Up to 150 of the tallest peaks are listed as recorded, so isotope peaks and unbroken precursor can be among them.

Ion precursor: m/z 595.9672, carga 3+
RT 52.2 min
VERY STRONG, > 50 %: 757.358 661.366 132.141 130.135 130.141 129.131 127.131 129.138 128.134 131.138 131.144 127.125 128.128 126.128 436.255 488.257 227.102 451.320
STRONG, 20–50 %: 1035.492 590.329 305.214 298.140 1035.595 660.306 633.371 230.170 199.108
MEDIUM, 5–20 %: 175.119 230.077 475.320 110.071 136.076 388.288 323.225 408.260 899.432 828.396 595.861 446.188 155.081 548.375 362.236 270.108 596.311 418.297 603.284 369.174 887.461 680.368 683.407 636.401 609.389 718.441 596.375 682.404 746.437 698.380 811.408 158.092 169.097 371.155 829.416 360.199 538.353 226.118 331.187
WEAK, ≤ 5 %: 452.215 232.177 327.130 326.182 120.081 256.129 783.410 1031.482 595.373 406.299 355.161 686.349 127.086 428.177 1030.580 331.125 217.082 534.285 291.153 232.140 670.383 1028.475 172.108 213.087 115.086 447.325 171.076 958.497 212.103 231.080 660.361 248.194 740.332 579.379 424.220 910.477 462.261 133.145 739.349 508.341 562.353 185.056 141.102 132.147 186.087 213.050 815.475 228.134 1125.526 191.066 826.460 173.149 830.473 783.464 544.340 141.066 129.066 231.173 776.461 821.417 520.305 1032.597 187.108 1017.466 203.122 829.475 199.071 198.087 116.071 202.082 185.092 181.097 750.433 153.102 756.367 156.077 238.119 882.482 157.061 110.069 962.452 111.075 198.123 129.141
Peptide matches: {"(tmtpro)-MPGAPEAAPGDGAGAGR": "near certain, 99%"}
Theoretical neutral mass: 1784.8800 Da
Mass error: -0.1 ppm
Explained intensity: 75%
Bonds covered: 13 of 16
Source protein: Rho-associated protein kinase 2 (Rock2, P70336)
Location: 10-26
Organism: Mus musculus
Precursor neutral mass: 1784.880 Da
Residues the ladder does not order: P2-G3, G12-A13, G14-A15
Peaks accounted for:
757.358 y9
661.366 b4
132.141 tag reporter
130.135 tag reporter
130.141 tag reporter
129.131 tag reporter
127.131 tag reporter
129.138 tag reporter
128.134 tag reporter
131.138 tag reporter
131.144 tag reporter
127.125 tag reporter
128.128 tag reporter
126.128 tag reporter
436.255 b1
488.257 y6
227.102 internal PE
590.329 b3
305.214 tag ion
298.140 internal APE
660.306 y8
633.371 a4
199.108 internal PE-CO
175.119 y1
230.077 internal GDG
408.260 a1
899.432 y11
828.396 y10
155.081 internal PG
270.108 internal PGD
603.284 y7
369.174 internal APEA
887.461 b6
158.092 y1-NH3
169.097 internal AP
360.199 y4
226.118 internal PGA
452.215 internal PGAPE
327.130 internal PGDG
355.161 internal GAPE
127.086 internal PG-CO
232.140 y2
1028.475 y12
958.497 b7
231.080 internal GDG M+1
740.332 y9-NH3
133.145 tag reporter
739.349 y9-H2O
141.102 internal AP-CO
132.147 tag reporter
186.087 internal GAG
1125.526 y13
129.066 internal GA
129.141 tag reporter

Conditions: Sample species: Mus musculus. The sample: material: chondrocytes; extract: total protein (unenriched); fraction: 08. Enzymatic digestion was performed using trypsin. Mass spectrometer: Orbitrap Fusion Lumos.